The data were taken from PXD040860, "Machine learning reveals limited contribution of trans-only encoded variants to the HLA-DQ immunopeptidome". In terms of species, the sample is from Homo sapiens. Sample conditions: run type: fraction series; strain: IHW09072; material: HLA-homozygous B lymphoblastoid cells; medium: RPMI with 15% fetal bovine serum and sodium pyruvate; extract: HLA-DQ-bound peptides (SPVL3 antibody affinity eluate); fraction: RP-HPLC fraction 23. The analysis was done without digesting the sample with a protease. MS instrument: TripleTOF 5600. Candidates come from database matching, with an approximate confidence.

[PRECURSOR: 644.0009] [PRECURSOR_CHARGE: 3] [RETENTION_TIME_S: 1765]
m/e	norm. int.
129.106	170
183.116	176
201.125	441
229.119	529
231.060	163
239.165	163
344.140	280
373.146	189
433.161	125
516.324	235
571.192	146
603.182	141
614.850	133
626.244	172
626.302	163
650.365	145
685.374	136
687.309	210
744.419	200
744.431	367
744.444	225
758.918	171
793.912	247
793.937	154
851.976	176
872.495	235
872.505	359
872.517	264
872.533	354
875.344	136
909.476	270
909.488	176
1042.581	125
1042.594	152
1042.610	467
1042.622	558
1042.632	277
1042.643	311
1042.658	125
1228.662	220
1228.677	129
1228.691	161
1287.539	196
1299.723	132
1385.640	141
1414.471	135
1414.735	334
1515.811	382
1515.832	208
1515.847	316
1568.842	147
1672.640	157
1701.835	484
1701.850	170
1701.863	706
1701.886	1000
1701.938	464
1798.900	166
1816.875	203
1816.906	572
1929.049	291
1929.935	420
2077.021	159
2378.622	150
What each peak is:
  201.125 a2
  229.119 b2
  344.140 b3
  516.324 y4
  614.850 y10++
  650.365 y11++
  744.431 y6
  793.937 y14++
  872.517 y7
  1042.622 y9
  1228.691 y10
  1299.723 y11
  1515.811 y13
  1568.842 y14-H2O
  1701.886 y15
  1798.900 b16
  1816.906 y16
Peptide: LDDATDAWGIKVERVEI
Estimated confidence: high, 99%
Next best: n/a
Mods: none; Chemical formula: C85H136N22O29; Calculated monoisotopic mass: 1928.9844 Da; Error: -1.8 ppm; Share of listed intensity explained: 34%; Backbone bonds with an ion: 11 of 16; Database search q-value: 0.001; Order not shown by the fragments: T5-D6, G9-I10, V12-E13, R14-E16